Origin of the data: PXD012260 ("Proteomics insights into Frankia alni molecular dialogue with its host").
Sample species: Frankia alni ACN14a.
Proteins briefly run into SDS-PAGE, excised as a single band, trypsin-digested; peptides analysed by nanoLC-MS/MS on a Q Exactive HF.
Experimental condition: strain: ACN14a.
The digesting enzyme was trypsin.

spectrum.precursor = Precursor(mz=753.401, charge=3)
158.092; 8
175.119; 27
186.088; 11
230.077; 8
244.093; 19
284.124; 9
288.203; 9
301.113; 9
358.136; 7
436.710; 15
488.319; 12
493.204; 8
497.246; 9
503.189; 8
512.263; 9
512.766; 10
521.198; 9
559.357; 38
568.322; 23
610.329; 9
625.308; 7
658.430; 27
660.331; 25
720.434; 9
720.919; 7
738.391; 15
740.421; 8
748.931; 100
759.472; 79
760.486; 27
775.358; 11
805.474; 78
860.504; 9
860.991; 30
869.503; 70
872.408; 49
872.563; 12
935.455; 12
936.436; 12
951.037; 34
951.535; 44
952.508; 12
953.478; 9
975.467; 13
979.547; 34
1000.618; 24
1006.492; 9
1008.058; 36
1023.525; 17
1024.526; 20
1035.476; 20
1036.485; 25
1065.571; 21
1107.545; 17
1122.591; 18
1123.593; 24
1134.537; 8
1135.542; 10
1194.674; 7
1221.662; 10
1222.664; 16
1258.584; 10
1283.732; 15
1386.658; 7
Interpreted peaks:
  158.092 y1-NH3
  175.119 y1
  230.077 int. DGG
  244.093 b3
  284.124 int. PAD
  288.203 y2
  301.113 b4
  358.136 b5
  488.319 y4
  493.204 a6
  503.189 b6-H2O
  521.198 b6
  559.357 y5
  658.430 y6
  740.421 y14-NH3^2+
  748.931 y14^2+
  759.472 y7
  805.474 y15^2+
  860.504 y16-H2O^2+
  860.991 y16-NH3^2+
  869.503 y16^2+
  872.563 y8
  951.037 y17^2+
  951.535 y17^2+ isotope
  975.467 b10
  979.547 y18^2+
  1000.618 y9
  1008.058 y19^2+
  1065.571 y20^2+
  1258.584 b13
  1283.732 y12
Likeliest peptide: GADGGYQLGRPADQITVATVIR - very strong
Molecular formula: C97H160N30O32; Calculated monoisotopic mass: 2257.1815 Da; Backbone bonds with an ion: 16 of 21; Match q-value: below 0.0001; Protein match: RRF2 family protein (FRAAL5767, Q0RDR7); Taxon: Frankia alni
Looks chimeric with: NADLGRLPDAVVYPDGEEAVR/3 at m/z 752.71, with b2 186.088, y6 660.331, y7 775.358, y8 872.408, b10 1023.525, y9 1035.476, b11 1122.591, y10 1134.537, b12 1221.662